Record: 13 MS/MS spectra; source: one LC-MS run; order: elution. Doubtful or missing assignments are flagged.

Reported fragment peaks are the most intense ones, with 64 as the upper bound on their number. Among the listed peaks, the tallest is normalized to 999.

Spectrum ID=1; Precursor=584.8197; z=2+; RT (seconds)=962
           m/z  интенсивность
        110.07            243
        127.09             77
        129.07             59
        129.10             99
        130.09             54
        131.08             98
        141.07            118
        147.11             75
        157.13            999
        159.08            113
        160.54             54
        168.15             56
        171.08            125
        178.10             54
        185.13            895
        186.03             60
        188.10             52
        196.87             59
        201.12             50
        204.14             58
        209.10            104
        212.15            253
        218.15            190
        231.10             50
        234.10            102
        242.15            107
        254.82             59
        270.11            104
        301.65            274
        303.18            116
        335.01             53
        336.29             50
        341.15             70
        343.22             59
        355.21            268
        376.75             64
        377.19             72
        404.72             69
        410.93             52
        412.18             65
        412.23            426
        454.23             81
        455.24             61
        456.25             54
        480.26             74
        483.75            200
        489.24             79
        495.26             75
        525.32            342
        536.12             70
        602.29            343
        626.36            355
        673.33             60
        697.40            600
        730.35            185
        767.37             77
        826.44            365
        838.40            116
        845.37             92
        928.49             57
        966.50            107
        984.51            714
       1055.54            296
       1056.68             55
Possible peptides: {"LAGTEATLGHAK": 0.99}
Elemental formula: C50H85N15O17; Precursor mass error: +0.1 ppm; Cleavages seen: 11 of 11; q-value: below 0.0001; Cleavage: one end was not made by the enzyme; Order not shown by the fragments: none
Fragment assignments: a2+ at 157.13 | b2+ at 185.13 | y10+ at 984.51 | y7+ at 697.40 | y4+ at 412.23 | y8+ at 826.44 | y6+ at 626.36 | y5+ at 525.32 | y11+ at 1055.54 | y3+ at 355.21 | imm H at 110.07 | y10-H2O++ at 483.75 | y2+ at 218.15 | internal GT-H2O at 141.07 | internal GT at 159.08 | b3+ at 242.15 | y10-H2O+ at 966.50 | internal HA at 209.10 | y1-H2O+ at 129.10 | internal GT-CO at 131.08 | b5-H2O+ at 454.23 | y1+ at 147.11 | y8-H2O++ at 404.72 | y9-H2O++ at 455.24 | internal AG at 129.07 | y1-NH3+ at 130.09 | y2-NH3+ at 201.12 | internal TE at 231.10

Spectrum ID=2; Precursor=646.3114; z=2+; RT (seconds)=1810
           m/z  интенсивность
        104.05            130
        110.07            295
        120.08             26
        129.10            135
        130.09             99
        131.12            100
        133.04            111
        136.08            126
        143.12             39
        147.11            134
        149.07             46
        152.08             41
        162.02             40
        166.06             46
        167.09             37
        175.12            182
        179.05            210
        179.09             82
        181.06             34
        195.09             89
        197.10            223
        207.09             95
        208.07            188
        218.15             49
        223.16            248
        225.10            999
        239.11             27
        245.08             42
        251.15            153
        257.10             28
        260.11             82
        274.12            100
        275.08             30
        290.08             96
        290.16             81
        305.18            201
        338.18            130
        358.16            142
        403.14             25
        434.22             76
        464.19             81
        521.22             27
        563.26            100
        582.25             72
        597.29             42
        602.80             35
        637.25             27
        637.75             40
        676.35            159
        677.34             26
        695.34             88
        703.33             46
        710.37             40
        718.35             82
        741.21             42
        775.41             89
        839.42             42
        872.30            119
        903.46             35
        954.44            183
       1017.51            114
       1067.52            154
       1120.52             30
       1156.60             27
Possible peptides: {"SHIDELYESAK": 0.99}
Elemental formula: C56H86N14O21; Precursor mass error: -0.7 ppm; Cleavages seen: 10 of 10; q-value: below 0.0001; Cleavage: one end was not made by the enzyme; Order not shown by the fragments: none
Fragment assignments: b2+ at 225.10 | imm H at 110.07 | internal HI-CO at 223.16 | a2+ at 197.10 | y3+ at 305.18 | y8+ at 954.44 | y9+ at 1067.52 | internal HI at 251.15 | internal IDE at 358.16 | y1-H2O+ at 129.10 | y1+ at 147.11 | b3+ at 338.18 | imm Y at 136.08 | y1-NH3+ at 130.09 | b2-H2O+ at 207.09 | b6+ at 695.34 | y4+ at 434.22 | b5+ at 582.25 | y2+ at 218.15 | y5+ at 597.29 | internal DE at 245.08 | y7+ at 839.42 | y6+ at 710.37 | y10++ at 602.80 | internal DELY at 521.22

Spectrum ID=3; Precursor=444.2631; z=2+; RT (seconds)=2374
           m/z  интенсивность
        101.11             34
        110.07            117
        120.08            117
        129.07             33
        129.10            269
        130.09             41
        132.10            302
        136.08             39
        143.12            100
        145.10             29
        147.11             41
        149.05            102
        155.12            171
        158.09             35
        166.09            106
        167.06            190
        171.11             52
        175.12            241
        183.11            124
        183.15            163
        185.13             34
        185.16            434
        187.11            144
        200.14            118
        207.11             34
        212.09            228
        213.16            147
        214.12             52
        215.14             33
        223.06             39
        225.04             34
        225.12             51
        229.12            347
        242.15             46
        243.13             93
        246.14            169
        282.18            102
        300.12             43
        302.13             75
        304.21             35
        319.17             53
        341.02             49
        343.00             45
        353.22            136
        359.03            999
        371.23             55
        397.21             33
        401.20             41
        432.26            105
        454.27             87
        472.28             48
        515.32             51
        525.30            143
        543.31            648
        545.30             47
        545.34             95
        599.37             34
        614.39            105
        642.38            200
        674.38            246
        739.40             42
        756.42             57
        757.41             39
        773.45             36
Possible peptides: {"KLETAVNL": 0.99}
Elemental formula: C39H70N10O13; Precursor mass error: -0.8 ppm; Cleavages seen: 5 of 7; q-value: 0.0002; Cleavage: one end was not made by the enzyme; Order not shown by the fragments: K1-E3
Fragment assignments: b5+ at 543.31 | y2-NH3+ at 229.12 | y1+ at 132.10 | b6+ at 642.38 | y2+ at 246.14 | b5-H2O+ at 525.30 | b3-H2O+ at 353.22 | a6+ at 614.39 | b4-H2O+ at 454.27 | internal ETA at 302.13 | b7+ at 756.42 | b3+ at 371.23 | a5+ at 515.32 | b4+ at 472.28 | b7-NH3+ at 739.40 | internal ETAV at 401.20 | a1+ at 101.11

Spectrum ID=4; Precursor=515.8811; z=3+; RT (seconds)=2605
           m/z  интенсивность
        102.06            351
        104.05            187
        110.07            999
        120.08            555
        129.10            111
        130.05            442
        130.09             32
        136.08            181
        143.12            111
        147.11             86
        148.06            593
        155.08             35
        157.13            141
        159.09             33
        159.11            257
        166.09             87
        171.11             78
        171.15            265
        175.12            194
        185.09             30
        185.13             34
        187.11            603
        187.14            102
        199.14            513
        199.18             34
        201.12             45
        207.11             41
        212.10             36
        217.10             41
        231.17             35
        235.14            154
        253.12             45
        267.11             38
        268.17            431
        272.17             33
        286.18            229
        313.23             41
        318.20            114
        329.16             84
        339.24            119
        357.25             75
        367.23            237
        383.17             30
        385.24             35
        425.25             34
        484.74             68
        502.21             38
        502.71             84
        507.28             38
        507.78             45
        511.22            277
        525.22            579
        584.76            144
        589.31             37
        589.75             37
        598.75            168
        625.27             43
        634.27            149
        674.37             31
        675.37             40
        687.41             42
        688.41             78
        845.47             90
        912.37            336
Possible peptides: {"GSEHSLDGEHFAME": 0.40}
Fragment assignments: imm H at 110.07 | y1+ at 148.06 | b10++ at 525.22 | imm F at 120.08 | y1-H2O+ at 130.05 | imm E at 102.06 | b9+ at 912.37 | imm M at 104.05 | b11++ at 598.75 | y5+ at 634.27 | internal SL at 201.12 | b12-H2O++ at 625.27 | internal EH at 267.11 | b11-H2O++ at 589.75

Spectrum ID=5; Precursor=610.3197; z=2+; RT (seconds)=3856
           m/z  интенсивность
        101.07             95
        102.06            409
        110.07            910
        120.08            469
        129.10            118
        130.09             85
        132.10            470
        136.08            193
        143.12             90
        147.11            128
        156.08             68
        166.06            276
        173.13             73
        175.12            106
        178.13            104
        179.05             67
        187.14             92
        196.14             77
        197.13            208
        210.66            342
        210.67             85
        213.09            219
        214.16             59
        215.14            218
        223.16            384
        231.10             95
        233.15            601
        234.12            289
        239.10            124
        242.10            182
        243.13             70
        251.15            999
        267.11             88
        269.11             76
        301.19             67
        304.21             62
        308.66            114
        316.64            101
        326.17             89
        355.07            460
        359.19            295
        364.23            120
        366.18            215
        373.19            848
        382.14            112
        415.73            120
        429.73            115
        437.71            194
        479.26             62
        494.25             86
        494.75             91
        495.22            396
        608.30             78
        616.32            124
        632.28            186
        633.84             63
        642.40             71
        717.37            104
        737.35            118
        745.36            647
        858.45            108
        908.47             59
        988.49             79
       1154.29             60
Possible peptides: {"LHIDHEIETL": 0.99}
Elemental formula: C54H86N14O18; Precursor mass error: +0.3 ppm; Cleavages seen: 8 of 9; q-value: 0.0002; Cleavage: one end was not made by the enzyme; Order not shown by the fragments: L1-H2
Fragment assignments: b2+ at 251.15 | imm H at 110.07 | b6++ at 373.19 | b6+ at 745.36 | y2+ at 233.15 | y1+ at 132.10 | imm E at 102.06 | internal IDHE at 495.22 | a2+ at 223.16 | internal ET-H2O at 213.09 | y2-H2O+ at 215.14 | internal HID at 366.18 | b5+ at 616.32 | b3+ at 364.23 | b7++ at 429.73 | b5++ at 308.66 | internal DHE at 382.14 | b7+ at 858.45 | a6+ at 717.37 | internal ET at 231.10 | b8++ isotope at 494.75 | internal HE at 267.11 | b8++ at 494.25 | internal EI at 243.13 | b4+ at 479.26

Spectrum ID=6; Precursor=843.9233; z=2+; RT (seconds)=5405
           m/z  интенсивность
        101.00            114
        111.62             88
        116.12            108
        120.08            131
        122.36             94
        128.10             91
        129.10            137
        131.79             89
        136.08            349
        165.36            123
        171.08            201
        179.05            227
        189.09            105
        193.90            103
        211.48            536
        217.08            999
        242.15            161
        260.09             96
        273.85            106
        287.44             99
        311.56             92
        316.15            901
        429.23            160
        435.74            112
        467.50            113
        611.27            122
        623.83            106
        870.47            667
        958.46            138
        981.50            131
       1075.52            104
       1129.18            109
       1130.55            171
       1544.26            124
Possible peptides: {"SEVLQMEPDNVNALK": 0.90}
Elemental formula: C71H119N19O26S; Precursor mass error: +1.5 ppm; Cleavages seen: 5 of 14; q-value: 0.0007; Cleavage: one end was not made by the enzyme; Order not shown by the fragments: S1-E2, M6-E7, P8-K15
Fragment assignments: b2+ at 217.08 | b3+ at 316.15 | y8+ at 870.47 | y10+ at 1130.55 | internal LQ at 242.15 | b4+ at 429.23 | y1-H2O+ at 129.10 | y9-H2O+ at 981.50 | y8++ at 435.74 | a2+ at 189.09

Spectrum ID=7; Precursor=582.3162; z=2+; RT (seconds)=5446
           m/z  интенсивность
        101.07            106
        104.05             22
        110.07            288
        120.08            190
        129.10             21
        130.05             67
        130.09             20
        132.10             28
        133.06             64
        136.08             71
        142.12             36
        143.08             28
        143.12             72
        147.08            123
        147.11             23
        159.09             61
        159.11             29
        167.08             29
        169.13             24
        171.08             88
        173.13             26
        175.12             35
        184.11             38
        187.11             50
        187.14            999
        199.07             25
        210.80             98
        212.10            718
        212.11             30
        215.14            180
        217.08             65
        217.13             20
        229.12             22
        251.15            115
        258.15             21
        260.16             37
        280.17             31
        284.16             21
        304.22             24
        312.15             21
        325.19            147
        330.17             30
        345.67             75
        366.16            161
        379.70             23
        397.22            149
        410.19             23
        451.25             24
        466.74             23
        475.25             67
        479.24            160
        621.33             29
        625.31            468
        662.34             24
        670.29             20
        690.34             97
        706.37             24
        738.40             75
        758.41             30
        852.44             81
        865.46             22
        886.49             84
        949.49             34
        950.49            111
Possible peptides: {"TIPNIPMHIQ": 0.99}
Elemental formula: C52H86N14O14S; Precursor mass error: +0.8 ppm; Cleavages seen: 7 of 9; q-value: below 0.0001; Cleavage: one end was not made by the enzyme; Order not shown by the fragments: T1-I2, P6-M7
Fragment assignments: a2+ at 187.14 | internal PN at 212.10 | y5+ at 625.31 | imm H at 110.07 | b2+ at 215.14 | internal PMH at 366.16 | internal IPMH at 479.24 | y3+ at 397.22 | internal IPN at 325.19 | y1+ at 147.08 | internal HI at 251.15 | imm Q at 101.07 | internal PNIPMH at 690.34 | y7+ at 852.44 | y6+ at 738.40 | y1-NH3+ at 130.05 | y8++ at 475.25 | internal PN-CO at 184.11 | y2+ at 260.16 | y8+ at 949.49 | y8-NH3++ at 466.74 | imm M at 104.05

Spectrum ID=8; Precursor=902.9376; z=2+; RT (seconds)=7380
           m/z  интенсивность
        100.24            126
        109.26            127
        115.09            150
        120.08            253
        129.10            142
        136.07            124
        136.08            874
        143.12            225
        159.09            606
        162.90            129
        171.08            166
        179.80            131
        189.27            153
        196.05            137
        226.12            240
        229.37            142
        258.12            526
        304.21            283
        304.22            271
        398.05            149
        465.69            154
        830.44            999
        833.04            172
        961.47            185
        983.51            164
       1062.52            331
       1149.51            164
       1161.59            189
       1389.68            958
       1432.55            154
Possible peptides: {"WAGTPMVTMPGETLASR": 0.90}
Elemental formula: C78H125N21O24S2; Precursor mass error: -2.3 ppm; Cleavages seen: 6 of 16; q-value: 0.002; Cleavage: one end was not made by the enzyme; Order not shown by the fragments: W1-A2, G3-T4, P5-M6, P10-R17
Fragment assignments: y8+ at 830.44 | y13+ at 1389.68 | imm W at 159.09 | b2+ at 258.12 | y10+ at 1062.52 | y11+ at 1161.59 | y9+ at 961.47

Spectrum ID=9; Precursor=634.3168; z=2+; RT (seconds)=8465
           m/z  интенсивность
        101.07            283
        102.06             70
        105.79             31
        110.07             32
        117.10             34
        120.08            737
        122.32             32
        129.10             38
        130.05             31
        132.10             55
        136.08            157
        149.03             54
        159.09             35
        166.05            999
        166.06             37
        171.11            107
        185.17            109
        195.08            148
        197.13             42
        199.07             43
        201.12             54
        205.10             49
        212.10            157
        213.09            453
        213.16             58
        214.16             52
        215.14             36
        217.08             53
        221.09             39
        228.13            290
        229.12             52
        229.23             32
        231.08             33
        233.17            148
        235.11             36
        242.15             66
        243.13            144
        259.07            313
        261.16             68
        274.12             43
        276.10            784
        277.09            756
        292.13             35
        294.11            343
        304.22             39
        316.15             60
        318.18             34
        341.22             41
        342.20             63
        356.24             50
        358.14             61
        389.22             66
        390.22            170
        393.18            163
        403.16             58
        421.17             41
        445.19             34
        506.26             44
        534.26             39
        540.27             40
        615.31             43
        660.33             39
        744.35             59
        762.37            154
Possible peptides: {"LGFSEVELVQM[Oxidation]": 0.99}
Elemental formula: C56H90N12O19S; Precursor mass error: +1.9 ppm; Cleavages seen: 7 of 10; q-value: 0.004; Cleavage: one end was not made by the enzyme; Order not shown by the fragments: L1-G2, S4-E5, V6-E7
Fragment assignments: y1+ at 166.05 | y2-H2O+ at 276.10 | y2-NH3+ at 277.09 | imm F at 120.08 | y2+ at 294.11 | internal VQ at 228.13 | imm Q at 101.07 | y3+ at 393.18 | b7+ at 762.37 | internal EL at 243.13 | internal LV-CO at 185.17 | b2+ at 171.11 | imm E at 102.06 | internal VEL at 342.20 | internal SEV at 316.15 | b7-H2O+ at 744.35 | internal LV at 213.16 | internal EV-CO at 201.12 | internal SE at 217.08 | internal EV at 229.12 | internal GF at 205.10 | y4+ at 506.26 | internal SE-H2O at 199.07 | internal GFS-H2O at 274.12 | b6-H2O+ at 615.31 | internal GFSE at 421.17 | internal LVQ at 341.22 | b5+ at 534.26 | internal EL-CO at 215.14 | internal FS at 235.11 | internal GFS at 292.13 | internal SEVE at 445.19 | b3+ at 318.18

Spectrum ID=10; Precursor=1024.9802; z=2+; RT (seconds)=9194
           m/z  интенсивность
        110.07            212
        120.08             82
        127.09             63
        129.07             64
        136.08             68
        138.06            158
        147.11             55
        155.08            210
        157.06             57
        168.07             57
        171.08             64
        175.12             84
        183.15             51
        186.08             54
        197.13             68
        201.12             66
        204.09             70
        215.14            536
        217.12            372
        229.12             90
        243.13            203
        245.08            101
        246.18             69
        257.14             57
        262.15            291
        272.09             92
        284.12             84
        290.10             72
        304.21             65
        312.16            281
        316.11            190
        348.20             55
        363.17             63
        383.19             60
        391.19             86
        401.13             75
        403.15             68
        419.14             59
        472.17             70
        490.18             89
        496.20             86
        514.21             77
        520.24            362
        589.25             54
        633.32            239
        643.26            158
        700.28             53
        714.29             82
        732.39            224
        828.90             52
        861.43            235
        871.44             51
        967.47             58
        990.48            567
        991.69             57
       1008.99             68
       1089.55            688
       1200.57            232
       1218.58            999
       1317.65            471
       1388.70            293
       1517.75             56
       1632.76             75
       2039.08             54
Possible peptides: {"ELSSDEAVEVEEVIEESR": 0.99}
Elemental formula: C84H137N21O38; Precursor mass error: +1.2 ppm; Cleavages seen: 14 of 17; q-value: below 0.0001; Cleavage: one end was not made by the enzyme; Order not shown by the fragments: E1-L2, D5-E6
Fragment assignments: y10+ at 1218.58 | y9+ at 1089.55 | y8+ at 990.48 | a2+ at 215.14 | y11+ at 1317.65 | y4+ at 520.24 | y12+ at 1388.70 | y2+ at 262.15 | b3-H2O+ at 312.16 | y5+ at 633.32 | y7+ at 861.43 | y10-H2O+ at 1200.57 | y6+ at 732.39 | b2+ at 243.13 | internal DEA at 316.11 | b6-H2O+ at 643.26 | internal DE at 245.08 | internal SSD-H2O at 272.09 | internal VE at 229.12 | y3+ at 391.19 | y1+ at 175.12 | b7-H2O+ at 714.29 | b5-H2O+ at 514.21 | y14+ at 1632.76 | internal SSD at 290.10 | internal SDEA at 403.15 | internal LS at 201.12 | internal SSDE at 419.14

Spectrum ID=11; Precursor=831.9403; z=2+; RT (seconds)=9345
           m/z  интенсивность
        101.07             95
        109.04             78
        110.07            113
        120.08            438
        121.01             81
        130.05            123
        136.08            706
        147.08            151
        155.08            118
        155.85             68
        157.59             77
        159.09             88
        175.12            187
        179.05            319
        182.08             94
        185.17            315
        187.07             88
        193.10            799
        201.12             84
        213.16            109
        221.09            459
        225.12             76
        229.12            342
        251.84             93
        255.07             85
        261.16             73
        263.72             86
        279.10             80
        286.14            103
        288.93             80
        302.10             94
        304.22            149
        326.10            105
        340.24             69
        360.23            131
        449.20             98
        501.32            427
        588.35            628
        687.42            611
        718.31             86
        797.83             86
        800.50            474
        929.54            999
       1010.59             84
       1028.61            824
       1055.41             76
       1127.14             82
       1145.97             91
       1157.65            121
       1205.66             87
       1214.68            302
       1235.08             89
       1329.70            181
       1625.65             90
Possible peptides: {"GYLDGEVELVSGVVAR": 0.99}
Elemental formula: C73H119N19O25; Precursor mass error: +2.2 ppm; Cleavages seen: 11 of 15; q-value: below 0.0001; Cleavage: one end was not made by the enzyme; Order not shown by the fragments: G1-Y2, G12-A15
Fragment assignments: y9+ at 929.54 | y10+ at 1028.61 | a2+ at 193.10 | imm Y at 136.08 | y6+ at 588.35 | y7+ at 687.42 | y8+ at 800.50 | b2+ at 221.09 | y5+ at 501.32 | internal LD at 229.12 | internal LV-CO at 185.17 | y12+ at 1214.68 | y1+ at 175.12 | y13+ at 1329.70 | y11+ at 1157.65 | internal LV at 213.16 | internal LDG at 286.14 | b4+ at 449.20 | internal DGE at 302.10 | internal GE at 187.07 | internal LD-CO at 201.12

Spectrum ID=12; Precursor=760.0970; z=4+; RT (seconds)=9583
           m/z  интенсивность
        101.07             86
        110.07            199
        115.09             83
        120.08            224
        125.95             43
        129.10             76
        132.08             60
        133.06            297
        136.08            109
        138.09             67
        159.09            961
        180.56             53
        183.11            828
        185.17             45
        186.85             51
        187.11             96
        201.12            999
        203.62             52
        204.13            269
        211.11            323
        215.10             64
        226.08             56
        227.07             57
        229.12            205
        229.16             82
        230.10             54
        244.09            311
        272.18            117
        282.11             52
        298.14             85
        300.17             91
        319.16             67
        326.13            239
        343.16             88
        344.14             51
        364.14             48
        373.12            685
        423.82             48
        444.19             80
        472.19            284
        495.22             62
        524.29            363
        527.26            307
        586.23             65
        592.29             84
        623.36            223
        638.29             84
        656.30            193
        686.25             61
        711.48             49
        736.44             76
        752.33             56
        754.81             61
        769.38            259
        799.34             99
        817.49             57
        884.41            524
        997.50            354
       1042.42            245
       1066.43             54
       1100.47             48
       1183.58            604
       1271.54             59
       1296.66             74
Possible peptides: {"EVDQGFDDHNLPC[Carbamidomethyl]DVIWLDIEHADGK": 0.90}
Elemental formula: C132H193N35O46S; Precursor mass error: +1.0 ppm; Cleavages seen: 11 of 25; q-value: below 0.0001; Cleavage: one end was not made by the enzyme; Order not shown by the fragments: E1-V2, Q4-V15, H22-A23, G25-K26
Fragment assignments: a2+ at 201.12 | imm W at 159.09 | internal PC[Carbamidomethyl]D at 373.12 | y10+ at 1183.58 | y8+ at 884.41 | y9+ at 997.50 | b2-H2O+ at 211.11 | internal DQ at 244.09 | y5+ at 527.26 | internal PC[Carbamidomethyl]DV at 472.19 | y2+ at 204.13 | y7+ at 769.38 | b3-H2O+ at 326.13 | imm F at 120.08 | b2+ at 229.12 | imm H at 110.07 | y6+ at 656.30 | internal IW-CO at 272.18 | y2-NH3+ at 187.11 | internal IW at 300.17 | internal VDQ at 343.16 | imm Q at 101.07 | y6-H2O+ at 638.29 | y10++ at 592.29 | y1-H2O+ at 129.10 | y11+ at 1296.66 | y3+ at 319.16 | internal VD at 215.10 | internal DIEH at 495.22 | b3+ at 344.14

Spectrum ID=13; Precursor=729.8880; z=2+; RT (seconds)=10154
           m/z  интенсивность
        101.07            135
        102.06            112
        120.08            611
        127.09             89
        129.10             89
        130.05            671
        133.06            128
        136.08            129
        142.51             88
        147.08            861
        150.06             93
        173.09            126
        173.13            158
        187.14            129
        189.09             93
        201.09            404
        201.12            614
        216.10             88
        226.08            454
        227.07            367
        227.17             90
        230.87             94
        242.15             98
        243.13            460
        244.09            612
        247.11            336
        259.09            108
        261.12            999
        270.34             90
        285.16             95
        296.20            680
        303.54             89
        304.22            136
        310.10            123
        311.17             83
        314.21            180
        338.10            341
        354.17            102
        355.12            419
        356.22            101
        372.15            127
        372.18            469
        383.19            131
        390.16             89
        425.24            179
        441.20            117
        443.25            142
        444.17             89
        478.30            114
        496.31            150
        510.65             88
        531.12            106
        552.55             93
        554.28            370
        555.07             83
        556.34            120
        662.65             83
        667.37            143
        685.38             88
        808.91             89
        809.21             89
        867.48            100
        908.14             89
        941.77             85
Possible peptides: {"LSLLEELSLAENQ": 0.99}
Elemental formula: C63H107N15O24; Precursor mass error: +0.1 ppm; Cleavages seen: 7 of 12; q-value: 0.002; Cleavage: one end was not made by the enzyme; Order not shown by the fragments: L1-S2, L4-E5, L7-A10
Fragment assignments: y2+ at 261.12 | y1+ at 147.08 | b3-H2O+ at 296.20 | y1-NH3+ at 130.05 | b2+ at 201.12 | y2-NH3+ at 244.09 | internal LEE at 372.18 | b3+ at 314.21 | a2+ at 173.13 | b6-H2O+ at 667.37 | internal SLLE at 443.25 | imm Q at 101.07 | y3-H2O+ at 372.15 | b5+ at 556.34 | imm E at 102.06 | internal LEE-H2O at 354.17 | internal LLE at 356.22 | b8-H2O+ at 867.48 | y4-NH3+ at 444.17 | y3+ at 390.16 | b6+ at 685.38

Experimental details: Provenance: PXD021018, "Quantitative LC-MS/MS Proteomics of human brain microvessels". In terms of species, the sample is from Homo sapiens. Label-free quantitative proteomics of microvessels isolated from human brain samples to measure drug-metabolizing enzymes, transporters and other proteins for use in physiologically based pharmacokinetic models. The samples are individual donor brains. Recorded for this sample: material: brain microvessels; extract: tryptic peptides (FASP). Protease: trypsin. The measurements used Q Exactive HF as the mass spectrometer and HCD for fragmentation.